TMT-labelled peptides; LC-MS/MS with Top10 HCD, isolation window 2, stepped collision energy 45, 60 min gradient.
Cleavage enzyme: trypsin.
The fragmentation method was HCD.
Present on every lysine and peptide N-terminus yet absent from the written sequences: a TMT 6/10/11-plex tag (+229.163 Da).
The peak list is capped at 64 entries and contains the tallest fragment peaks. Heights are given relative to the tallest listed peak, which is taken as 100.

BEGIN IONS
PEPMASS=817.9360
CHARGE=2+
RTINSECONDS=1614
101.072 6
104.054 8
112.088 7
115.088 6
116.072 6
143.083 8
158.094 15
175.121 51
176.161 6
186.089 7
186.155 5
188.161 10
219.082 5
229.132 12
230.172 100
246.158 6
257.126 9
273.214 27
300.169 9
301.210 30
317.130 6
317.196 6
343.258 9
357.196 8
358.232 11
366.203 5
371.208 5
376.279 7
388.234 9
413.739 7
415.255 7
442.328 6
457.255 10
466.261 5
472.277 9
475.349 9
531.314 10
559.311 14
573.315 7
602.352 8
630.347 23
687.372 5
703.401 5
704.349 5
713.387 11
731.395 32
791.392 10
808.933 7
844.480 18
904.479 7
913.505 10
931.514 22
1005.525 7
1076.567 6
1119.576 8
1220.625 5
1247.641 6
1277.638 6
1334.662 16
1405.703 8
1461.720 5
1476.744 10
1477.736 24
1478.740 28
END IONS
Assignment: AGGGSATLSMGQAAAR [99%]
Molecular formula: C63[13C]4H116N21[15N]O23S
Monoisotopic mass: 1633.8409 Da
Precursor mass error: +10.1 ppm
Order taken from the database: none
Marked peaks:
cleaved tag	230.17
y1	175.12
b7	731.40
b1	301.21
a1	273.21
b6	630.35
b9	931.51
b8	844.48
y15	1334.66
y1-NH3	158.09
b5	559.31
y2-NH3	229.13
b7-H2O	713.39
b2	358.23
y8	791.39
b9-H2O	913.51
a5	531.31
int. GQA	257.13
y3-NH3	300.17
b4	472.28
y4	388.23
imm(M)	104.05
b11	1119.58
a6	602.35
int. AA	143.08
imm(R-NH3)	112.09
b3	415.26
p-H2O^2	808.93
y9	904.48
y6	573.32
int. GQ	186.09
y10	1005.53
int. AA-CO	115.09
y2	246.16
y3	317.20
int. MGQ	317.13
imm(Q)	101.07
y11	1076.57
y14	1277.64
b12	1247.64
int. SM	219.08
y4-NH3	371.21
a7	703.40
y13	1220.63